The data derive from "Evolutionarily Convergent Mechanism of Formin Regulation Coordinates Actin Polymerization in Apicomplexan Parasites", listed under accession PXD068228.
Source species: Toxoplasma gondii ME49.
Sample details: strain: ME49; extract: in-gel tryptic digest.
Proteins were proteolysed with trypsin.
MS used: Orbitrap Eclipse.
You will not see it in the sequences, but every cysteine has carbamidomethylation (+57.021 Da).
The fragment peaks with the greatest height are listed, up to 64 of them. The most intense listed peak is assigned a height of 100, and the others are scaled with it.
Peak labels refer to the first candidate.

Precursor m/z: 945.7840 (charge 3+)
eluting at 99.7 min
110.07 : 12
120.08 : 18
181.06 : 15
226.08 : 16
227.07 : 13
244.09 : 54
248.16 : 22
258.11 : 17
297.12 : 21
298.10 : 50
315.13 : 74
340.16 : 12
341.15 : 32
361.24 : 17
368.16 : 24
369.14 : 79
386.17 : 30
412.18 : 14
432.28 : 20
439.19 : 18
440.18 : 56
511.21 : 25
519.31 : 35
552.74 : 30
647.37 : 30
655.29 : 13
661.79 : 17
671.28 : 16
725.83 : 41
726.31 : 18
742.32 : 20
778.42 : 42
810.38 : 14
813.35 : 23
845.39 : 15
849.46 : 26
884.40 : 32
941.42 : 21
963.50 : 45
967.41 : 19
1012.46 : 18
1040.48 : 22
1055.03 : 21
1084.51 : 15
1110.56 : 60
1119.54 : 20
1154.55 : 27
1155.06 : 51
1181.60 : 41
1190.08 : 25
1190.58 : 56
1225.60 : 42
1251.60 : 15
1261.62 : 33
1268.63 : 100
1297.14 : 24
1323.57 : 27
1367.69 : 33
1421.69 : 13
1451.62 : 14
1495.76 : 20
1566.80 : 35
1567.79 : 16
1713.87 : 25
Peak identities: y2+ 248.16 | y3+ 361.24 | y4+ 432.28 | y5+ 519.31 | y6+ 647.37 | y7+ 778.42 | y8+ 849.46 | y9+ 963.50 | y10+ 1110.56 | y11+ 1181.60 | y12+ 1268.63 | y13+ 1367.69 | y14+ 1495.76 | y15+ 1566.80 | y16+ 1713.87 | y22++ 1154.55 | y23++ 1190.08 | y24++ 1225.60 | b2+ 244.09 | b3+ 315.13 | b4+ 386.17 | y12-NH3+ 1251.60 | b2-H2O+ 226.08 | b2-NH3+ 227.07 | b3-H2O+ 297.12 | b3-NH3+ 298.10 | b4-H2O+ 368.16 | b4-NH3+ 369.14 | b5-H2O+ 439.19 | b5-NH3+ 440.18 | b6-NH3+ 511.21 | b11-H2O+ 967.41 | b12-H2O++ 552.74 | b14-NH3+ 1323.57 | b14-H2O++ 661.79 | b15-NH3+ 1451.62 | b15-H2O++ 725.83 | b15-NH3++ 726.31 | int DAA 258.11 | imm. H 110.07 | imm. F 120.08 | y22++ 13C 1155.06 | y23++ 13C 1190.58
Putative peptide: QDAAAAAEAADHFAQVSAFNAMQSALTK, firm, 99%
Molecular formula: C121H187N35O42S
Error: +0.3 ppm
Intensity explained: 78%
Bonds covered: 20 of 27
Order not fixed by the main ion series: Q1-D2, A7-H12, T27-K28